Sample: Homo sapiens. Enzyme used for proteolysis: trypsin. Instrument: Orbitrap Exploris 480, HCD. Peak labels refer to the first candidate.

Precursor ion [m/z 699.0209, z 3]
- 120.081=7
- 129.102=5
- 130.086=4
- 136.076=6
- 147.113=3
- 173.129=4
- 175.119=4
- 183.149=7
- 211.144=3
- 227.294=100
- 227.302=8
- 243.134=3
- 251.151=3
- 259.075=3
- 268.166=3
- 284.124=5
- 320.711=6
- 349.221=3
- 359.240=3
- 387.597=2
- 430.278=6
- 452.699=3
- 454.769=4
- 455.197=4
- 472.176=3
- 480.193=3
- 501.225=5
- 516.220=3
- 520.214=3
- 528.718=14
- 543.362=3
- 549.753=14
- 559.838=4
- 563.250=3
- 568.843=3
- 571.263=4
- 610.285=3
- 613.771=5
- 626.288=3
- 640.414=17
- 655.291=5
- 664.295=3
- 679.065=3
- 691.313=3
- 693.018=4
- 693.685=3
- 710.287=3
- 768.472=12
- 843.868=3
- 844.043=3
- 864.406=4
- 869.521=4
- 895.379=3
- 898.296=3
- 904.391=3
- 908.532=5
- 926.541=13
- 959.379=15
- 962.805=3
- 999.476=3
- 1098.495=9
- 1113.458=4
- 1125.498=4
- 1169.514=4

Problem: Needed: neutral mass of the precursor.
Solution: Evaluating 3 × (m/z − 1.00728) gives 2094.041 Da.

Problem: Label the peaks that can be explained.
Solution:
  175.119 y1
  359.240 y3
  430.278 y4
  543.362 y5
  640.414 y6
  320.711 y6 2+
  349.221 y7 2+
  768.472 y8
  869.521 y9
  926.541 y10
  568.843 y12 2+
  959.379 b8
  480.193 b8 2+
  528.718 b9 2+
  1169.514 b10
  613.771 b11 2+
  664.295 b12 2+
  908.532 y10-H2O
  454.769 y10-H2O 2+
  559.838 y12-H2O 2+
  895.379 b8-CH4SO
  655.291 b12-H2O 2+
  173.129 a2
  693.018 prec-H2O 3+
  268.166 int(PLG)

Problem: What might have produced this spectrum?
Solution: ISM[Oxidation]SHEEEPLGTAGPLALAR
Match confidence: 99%

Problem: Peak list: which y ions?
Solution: y1, y3, y4, y5, y6, y7, y8, y9, y10 and y12.

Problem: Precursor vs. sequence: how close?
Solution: The mass error is -0.3 ppm, as the calculated m/z is 699.0211.

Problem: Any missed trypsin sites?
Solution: Zero.